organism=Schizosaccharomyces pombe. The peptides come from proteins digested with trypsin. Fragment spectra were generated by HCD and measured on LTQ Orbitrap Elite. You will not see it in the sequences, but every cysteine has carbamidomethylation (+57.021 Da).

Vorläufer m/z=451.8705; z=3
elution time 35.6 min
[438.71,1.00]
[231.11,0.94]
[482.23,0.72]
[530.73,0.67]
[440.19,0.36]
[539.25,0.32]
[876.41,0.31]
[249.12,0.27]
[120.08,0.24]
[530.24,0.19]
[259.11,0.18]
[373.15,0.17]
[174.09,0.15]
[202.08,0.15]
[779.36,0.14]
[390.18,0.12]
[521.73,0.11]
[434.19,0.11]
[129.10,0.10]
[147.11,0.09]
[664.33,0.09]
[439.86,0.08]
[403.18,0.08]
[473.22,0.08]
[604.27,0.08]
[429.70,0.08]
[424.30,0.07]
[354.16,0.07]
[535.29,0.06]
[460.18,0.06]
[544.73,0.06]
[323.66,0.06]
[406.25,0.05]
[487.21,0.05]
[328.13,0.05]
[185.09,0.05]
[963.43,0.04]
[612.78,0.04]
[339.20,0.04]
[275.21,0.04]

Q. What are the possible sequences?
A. EFNSPDEEMKK 99%

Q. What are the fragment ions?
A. 147.11 [y_1+]; 275.21 [y_2+]; 406.25 [y_3+]; 535.29 [y_4+]; 664.33 [y_5+]; 779.36 [y_6+]; 390.18 [y_6++]; 876.41 [y_7+]; 438.71 [y_7++]; 482.23 [y_8++]; 539.25 [y_9++]; 612.78 [y_10++]; 129.10 [y_1-H2O+]; 323.66 [y_5-H2O++]; 429.70 [y_7-H2O++]; 473.22 [y_8-H2O++]; 530.24 [y_9-H2O++]; 530.73 [y_9-NH3++]; 604.27 [y_10-NH3++]; 259.11 [b_2-H2O+]; 373.15 [b_3-H2O+]; 460.18 [b_4-H2O+]; 249.12 [a_2+]; 174.09 [NS-CO internal]; 185.09 [SP internal]; 202.08 [NS internal]; 120.08 [Imm-F]

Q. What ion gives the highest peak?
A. It is y_7++ at m/z 438.71: the last 7 residues (PDEEMKK), charge 2+.

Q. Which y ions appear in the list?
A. y1, y2, y3, y4, y5, y6, y7, y8, y9 and y10.